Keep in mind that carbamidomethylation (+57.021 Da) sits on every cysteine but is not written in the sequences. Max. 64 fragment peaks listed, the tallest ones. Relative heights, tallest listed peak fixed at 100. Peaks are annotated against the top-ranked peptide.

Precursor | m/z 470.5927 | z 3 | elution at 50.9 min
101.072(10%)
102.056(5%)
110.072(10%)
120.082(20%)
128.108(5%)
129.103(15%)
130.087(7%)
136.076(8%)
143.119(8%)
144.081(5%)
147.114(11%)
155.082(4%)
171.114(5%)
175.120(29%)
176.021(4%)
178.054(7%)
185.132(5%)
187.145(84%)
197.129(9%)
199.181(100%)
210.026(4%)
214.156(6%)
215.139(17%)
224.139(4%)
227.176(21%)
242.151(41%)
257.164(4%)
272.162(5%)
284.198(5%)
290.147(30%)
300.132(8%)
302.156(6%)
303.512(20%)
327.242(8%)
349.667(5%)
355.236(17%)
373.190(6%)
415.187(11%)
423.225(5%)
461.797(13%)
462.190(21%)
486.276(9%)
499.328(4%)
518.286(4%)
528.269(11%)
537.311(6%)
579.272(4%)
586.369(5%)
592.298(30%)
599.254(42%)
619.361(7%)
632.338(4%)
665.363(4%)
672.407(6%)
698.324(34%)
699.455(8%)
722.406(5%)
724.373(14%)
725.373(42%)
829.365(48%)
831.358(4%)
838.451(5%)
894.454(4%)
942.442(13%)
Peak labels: 175.120 y1, 290.147 y2, 462.190 y4, 599.254 y5, 300.132 y5++, 698.324 y6, 349.667 y6++, 829.365 y7, 415.187 y7++, 942.442 y8, 528.269 y9++, 592.298 y11++, 227.176 b2, 284.198 b3, 355.236 b4, 199.181 a2, 327.242 a4, 143.119 internal IG-CO, 171.114 internal IG, 242.151 internal IGA, 110.072 immonium H
Best candidate: LIGALIMVHGDDR (confidence 99%)
Precursor error: +4.7 ppm
Explained intensity: 54%
Bond coverage: 10 of 12
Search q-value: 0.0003
Precursor neutral mass: 1408.756 Da

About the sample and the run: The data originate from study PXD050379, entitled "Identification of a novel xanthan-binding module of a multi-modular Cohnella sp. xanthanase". Sample origin: Cohnella sp. Sample details: strain: 56 VKM B-36720; genome: JAZDQE000000000; material: culture supernatant (secretome); extract: in-gel tryptic digest. Digestion protease: trypsin. Instrument: Q Exactive HF, HCD.